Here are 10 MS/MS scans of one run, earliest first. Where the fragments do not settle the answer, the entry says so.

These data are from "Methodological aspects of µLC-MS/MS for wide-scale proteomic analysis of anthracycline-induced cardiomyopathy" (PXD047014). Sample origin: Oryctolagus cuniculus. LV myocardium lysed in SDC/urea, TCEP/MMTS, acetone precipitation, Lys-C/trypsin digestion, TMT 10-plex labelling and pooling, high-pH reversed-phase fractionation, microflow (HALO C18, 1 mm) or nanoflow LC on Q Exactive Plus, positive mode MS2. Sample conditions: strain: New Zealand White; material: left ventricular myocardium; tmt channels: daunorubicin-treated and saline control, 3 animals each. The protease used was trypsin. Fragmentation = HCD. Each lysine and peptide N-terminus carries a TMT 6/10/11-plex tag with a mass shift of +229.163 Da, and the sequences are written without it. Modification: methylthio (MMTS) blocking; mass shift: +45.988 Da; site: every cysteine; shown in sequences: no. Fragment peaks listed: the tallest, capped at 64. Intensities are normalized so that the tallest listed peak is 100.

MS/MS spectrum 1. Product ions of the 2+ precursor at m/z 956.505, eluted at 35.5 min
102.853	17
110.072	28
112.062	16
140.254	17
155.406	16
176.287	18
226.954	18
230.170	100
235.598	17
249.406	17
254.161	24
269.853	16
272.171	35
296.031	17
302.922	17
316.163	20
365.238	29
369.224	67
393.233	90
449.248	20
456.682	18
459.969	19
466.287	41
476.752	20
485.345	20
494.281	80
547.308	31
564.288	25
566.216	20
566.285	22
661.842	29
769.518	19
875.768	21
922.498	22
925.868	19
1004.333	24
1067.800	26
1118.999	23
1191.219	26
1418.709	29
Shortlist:
  YTPPPHHLGQGEPRP [high, 90%]
PTMs: only the fixed ones
Neutral mass: 1910.995 Da
Stretches of unproven order: H7-E12, R14-P15
Interpreted peaks:
m/z 110.072: imm. H
m/z 230.170: tag ion
m/z 254.161: y2-H2O
m/z 272.171: y2
m/z 365.238: a1
m/z 369.224: y3
m/z 393.233: b1
m/z 466.287: a2
m/z 494.281: b2
m/z 564.288: y10^2+
m/z 566.285: internal PPPHH
m/z 922.498: b6

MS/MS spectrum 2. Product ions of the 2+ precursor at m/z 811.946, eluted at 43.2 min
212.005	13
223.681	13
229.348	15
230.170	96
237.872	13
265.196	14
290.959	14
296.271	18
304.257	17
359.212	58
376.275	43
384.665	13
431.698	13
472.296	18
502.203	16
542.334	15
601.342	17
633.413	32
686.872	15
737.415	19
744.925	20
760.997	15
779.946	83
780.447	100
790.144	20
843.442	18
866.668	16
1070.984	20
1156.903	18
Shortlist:
  ELENQM[+15.9949]GSLK [very high, 99%]
PTMs: oxidation on M6
Neutral mass: 1621.877 Da
Stretches of unproven order: N4-Q5, G7-L9
Interpreted peaks:
m/z 230.170: tag ion
m/z 359.212: b1
m/z 376.275: y1
m/z 472.296: b2
m/z 601.342: b3
m/z 633.413: y4
m/z 779.946: parent-CH4SO^2+
m/z 780.447: y5
m/z 843.442: b5

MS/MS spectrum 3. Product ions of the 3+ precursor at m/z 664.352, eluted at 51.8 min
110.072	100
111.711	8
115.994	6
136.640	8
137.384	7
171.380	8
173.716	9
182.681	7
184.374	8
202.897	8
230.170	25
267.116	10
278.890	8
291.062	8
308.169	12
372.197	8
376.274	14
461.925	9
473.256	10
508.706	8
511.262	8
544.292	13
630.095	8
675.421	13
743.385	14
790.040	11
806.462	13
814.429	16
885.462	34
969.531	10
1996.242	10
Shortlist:
  GADAAQAAHYMAVEK [very high, 99%]
PTMs: only the fixed ones
Neutral mass: 1990.034 Da
Stretches of unproven order: G1-D3, A5-Q6, A12-E14
Interpreted peaks:
m/z 110.072: imm. H
m/z 230.170: tag ion
m/z 376.274: y1
m/z 473.256: b3
m/z 544.292: b4
m/z 675.421: y4
m/z 743.385: b6
m/z 806.462: y5
m/z 814.429: b7
m/z 885.462: b8
m/z 969.531: y6

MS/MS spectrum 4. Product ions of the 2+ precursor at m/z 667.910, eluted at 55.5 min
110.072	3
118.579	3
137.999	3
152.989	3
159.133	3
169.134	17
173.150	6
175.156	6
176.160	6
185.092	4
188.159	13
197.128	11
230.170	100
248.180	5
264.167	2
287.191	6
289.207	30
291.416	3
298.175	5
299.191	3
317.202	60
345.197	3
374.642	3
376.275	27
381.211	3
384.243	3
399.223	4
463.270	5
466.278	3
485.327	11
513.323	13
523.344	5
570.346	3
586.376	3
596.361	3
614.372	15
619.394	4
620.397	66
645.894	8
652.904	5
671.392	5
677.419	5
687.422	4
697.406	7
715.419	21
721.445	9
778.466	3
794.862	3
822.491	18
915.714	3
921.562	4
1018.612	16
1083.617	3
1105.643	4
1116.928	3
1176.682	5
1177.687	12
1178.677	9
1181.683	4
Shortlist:
  SPVTTPFK [very high, 99%]
PTMs: only the fixed ones
Neutral mass: 1333.805 Da
Stretches of unproven order: none
Interpreted peaks:
m/z 169.134: internal PV-CO
m/z 197.128: internal PV
m/z 230.170: tag ion
m/z 289.207: a1
m/z 298.175: internal PVT
m/z 317.202: b1
m/z 376.275: y1
m/z 399.223: internal PVTT
m/z 485.327: a3
m/z 513.323: b3
m/z 523.344: y2
m/z 586.376: a4
m/z 596.361: b4-H2O
m/z 614.372: b4
m/z 620.397: y3
m/z 687.422: a5
m/z 697.406: b5-H2O
m/z 715.419: b5
m/z 721.445: y4
m/z 822.491: y5
m/z 921.562: y6
m/z 1018.612: y7

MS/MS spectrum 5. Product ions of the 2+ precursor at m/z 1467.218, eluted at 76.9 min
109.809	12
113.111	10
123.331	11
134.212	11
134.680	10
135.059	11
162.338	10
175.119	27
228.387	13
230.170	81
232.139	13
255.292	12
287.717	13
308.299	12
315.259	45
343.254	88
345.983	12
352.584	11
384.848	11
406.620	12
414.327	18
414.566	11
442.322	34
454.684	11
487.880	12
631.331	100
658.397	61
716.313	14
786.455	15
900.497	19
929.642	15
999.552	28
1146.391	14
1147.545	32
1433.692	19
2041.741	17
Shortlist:
  LVTDQNVSDNWGIDSGAVSDWNVGR [high, 90%]
PTMs: only the fixed ones
Neutral mass: 2932.421 Da
Stretches of unproven order: T3-D4, V7-D14, S15-D20, W21-V23
Interpreted peaks:
m/z 175.119: y1
m/z 230.170: tag ion
m/z 232.139: y2
m/z 315.259: a1
m/z 343.254: b1
m/z 414.327: a2
m/z 442.322: b2
m/z 631.331: y5
m/z 658.397: b4
m/z 786.455: b5
m/z 900.497: b6
m/z 1147.545: y11

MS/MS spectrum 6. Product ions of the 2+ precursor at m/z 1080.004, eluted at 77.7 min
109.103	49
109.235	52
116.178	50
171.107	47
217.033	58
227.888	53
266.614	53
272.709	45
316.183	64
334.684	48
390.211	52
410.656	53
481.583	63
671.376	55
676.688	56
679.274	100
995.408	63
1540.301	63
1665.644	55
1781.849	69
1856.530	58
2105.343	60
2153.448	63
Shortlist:
  CANDIFQAANPYWTNR [low, 60%]
Neutral mass: 2157.993 Da
Interpreted peaks:
m/z 390.211: y3
m/z 679.274: b4

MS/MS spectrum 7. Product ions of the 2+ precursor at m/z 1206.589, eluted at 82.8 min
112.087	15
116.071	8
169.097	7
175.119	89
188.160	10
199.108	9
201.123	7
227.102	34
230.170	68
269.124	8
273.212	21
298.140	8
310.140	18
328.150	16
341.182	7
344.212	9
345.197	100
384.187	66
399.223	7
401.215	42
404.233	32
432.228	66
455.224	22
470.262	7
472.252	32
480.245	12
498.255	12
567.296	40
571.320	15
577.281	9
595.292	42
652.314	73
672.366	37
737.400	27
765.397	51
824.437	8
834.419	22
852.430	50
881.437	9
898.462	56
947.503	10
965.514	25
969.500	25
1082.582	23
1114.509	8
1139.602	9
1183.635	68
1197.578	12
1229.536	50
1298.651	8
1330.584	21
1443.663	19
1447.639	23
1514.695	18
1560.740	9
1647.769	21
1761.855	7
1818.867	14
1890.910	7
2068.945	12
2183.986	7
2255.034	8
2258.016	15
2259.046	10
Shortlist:
  DSYGLSLCDTLAPETVAPER [very high, 99%]
PTMs: only the fixed ones
Neutral mass: 2411.163 Da
Stretches of unproven order: P13-E14, P18-E19
Interpreted peaks:
m/z 112.087: imm. R-NH3
m/z 169.097: internal AP
m/z 175.119: y1
m/z 199.108: internal PE-CO
m/z 201.123: internal LS
m/z 227.102: internal PE
m/z 230.170: tag ion
m/z 298.140: internal APE
m/z 310.140: internal PET-H2O
m/z 328.150: internal PET
m/z 345.197: b1
m/z 384.187: y3-NH3
m/z 401.215: y3
m/z 404.233: a2
m/z 432.228: b2
m/z 455.224: y4-NH3
m/z 472.252: y4
m/z 498.255: internal PETVA
m/z 567.296: a3
m/z 571.320: y5
m/z 577.281: b3-H2O
m/z 595.292: b3
m/z 652.314: b4
m/z 672.366: y6
m/z 737.400: a5
m/z 765.397: b5
m/z 824.437: a6
m/z 834.419: b6-H2O
m/z 852.430: b6
m/z 881.437: y8-NH3
m/z 898.462: y8
m/z 947.503: b7-H2O
m/z 965.514: b7
m/z 969.500: y9
m/z 1082.582: y10
m/z 1114.509: b8
m/z 1183.635: y11
m/z 1197.578: parent-H2O^2+
m/z 1229.536: b9
m/z 1298.651: y12
m/z 1330.584: b10
m/z 1443.663: b11
m/z 1514.695: b12
m/z 1560.740: y14
m/z 1647.769: y15

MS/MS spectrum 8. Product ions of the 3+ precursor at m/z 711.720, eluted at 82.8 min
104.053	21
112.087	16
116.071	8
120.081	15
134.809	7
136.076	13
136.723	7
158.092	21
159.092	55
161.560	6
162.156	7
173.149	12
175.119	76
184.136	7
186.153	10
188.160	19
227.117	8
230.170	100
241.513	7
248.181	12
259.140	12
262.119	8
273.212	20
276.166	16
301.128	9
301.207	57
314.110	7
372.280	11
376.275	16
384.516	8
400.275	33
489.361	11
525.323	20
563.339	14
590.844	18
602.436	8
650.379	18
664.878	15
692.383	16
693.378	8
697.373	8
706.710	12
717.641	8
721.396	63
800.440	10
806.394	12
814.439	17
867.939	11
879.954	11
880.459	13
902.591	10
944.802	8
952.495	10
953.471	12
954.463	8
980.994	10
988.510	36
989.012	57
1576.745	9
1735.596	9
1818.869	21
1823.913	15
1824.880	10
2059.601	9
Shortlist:
  AVYEKMFNWMVTR [very high, 99%]
PTMs: only the fixed ones
Neutral mass: 2132.138 Da
Stretches of unproven order: none
Interpreted peaks:
m/z 104.053: imm. M
m/z 112.087: imm. R-NH3
m/z 120.081: imm. F
m/z 136.076: imm. Y
m/z 158.092: y1-NH3
m/z 159.092: imm. W
m/z 175.119: y1
m/z 230.170: tag ion
m/z 259.140: y2-NH3
m/z 262.119: internal FN
m/z 273.212: a1
m/z 276.166: y2
m/z 301.128: internal NW
m/z 301.207: b1
m/z 372.280: a2
m/z 400.275: b2
m/z 525.323: b5^2+
m/z 563.339: b3
m/z 590.844: b6^2+
m/z 692.383: b4
m/z 721.396: b8^2+
m/z 806.394: y6
m/z 814.439: b9^2+
m/z 879.954: b10^2+
m/z 880.459: b10^2+ M+1
m/z 953.471: y7

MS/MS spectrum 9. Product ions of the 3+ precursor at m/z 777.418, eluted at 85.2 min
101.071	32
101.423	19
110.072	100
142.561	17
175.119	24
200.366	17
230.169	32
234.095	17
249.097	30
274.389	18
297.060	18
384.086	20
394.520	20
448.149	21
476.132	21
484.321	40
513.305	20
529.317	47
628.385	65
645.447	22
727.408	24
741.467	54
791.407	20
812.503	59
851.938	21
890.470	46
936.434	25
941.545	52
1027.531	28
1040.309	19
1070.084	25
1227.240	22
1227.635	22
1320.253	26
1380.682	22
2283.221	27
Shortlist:
  LEGVLAEVAQHYQDM[+15.9949]LIR [high, 90%]
PTMs: oxidation on M15
Neutral mass: 2329.232 Da
Stretches of unproven order: L1-G3, V8-Y12, Q13-I17
Interpreted peaks:
m/z 101.071: imm. Q
m/z 110.072: imm. H
m/z 175.119: y1
m/z 230.169: tag ion
m/z 484.321: y4-CH4SO
m/z 529.317: b3
m/z 628.385: b4
m/z 727.408: y6-CH4SO
m/z 741.467: b5
m/z 791.407: y6
m/z 812.503: b6
m/z 851.938: y14^2+
m/z 890.470: y7-CH4SO
m/z 941.545: b7
m/z 1027.531: y8-CH4SO

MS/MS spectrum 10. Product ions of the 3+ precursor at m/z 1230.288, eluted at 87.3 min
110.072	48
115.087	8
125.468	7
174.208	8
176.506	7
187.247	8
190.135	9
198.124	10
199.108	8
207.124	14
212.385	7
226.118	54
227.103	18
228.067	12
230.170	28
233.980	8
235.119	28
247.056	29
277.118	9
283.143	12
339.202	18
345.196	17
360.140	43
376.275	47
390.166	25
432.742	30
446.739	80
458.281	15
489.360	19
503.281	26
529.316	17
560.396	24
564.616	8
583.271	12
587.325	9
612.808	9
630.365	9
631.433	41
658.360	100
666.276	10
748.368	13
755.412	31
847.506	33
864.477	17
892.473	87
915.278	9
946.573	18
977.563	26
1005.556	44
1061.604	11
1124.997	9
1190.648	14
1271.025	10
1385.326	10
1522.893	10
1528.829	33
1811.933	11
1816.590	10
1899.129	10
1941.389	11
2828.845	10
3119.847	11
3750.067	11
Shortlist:
  DIAEPHIPCLMPEYFEPQIEDVSEAALK [very high, 99%]
PTMs: only the fixed ones
Neutral mass: 3687.842 Da
Stretches of unproven order: P8-M11, P12-E16, P17-I19, S23-E24
Interpreted peaks:
m/z 110.072: imm. H
m/z 198.124: internal PQ-CO
m/z 199.108: internal EP-CO
m/z 207.124: internal PH-CO
m/z 226.118: internal PQ
m/z 227.103: internal EP
m/z 230.170: tag ion
m/z 235.119: internal PH
m/z 247.056: internal PC
m/z 277.118: internal FE
m/z 339.202: internal PQI
m/z 345.196: b1
m/z 360.140: internal IPC
m/z 376.275: y1
m/z 390.166: internal PEY
m/z 446.739: b6^2+
m/z 458.281: b2
m/z 489.360: y2
m/z 503.281: b7^2+
m/z 529.316: b3
m/z 560.396: y3
m/z 583.271: internal PQIED
m/z 630.365: a4
m/z 631.433: y4
m/z 658.360: b4
m/z 666.276: internal PEYFE
m/z 748.368: b11^2+
m/z 755.412: b5
m/z 847.506: y6
m/z 864.477: a6
m/z 892.473: b6
m/z 946.573: y7
m/z 977.563: a7
m/z 1005.556: b7
m/z 1061.604: y8
m/z 1190.648: y9
m/z 1528.829: y12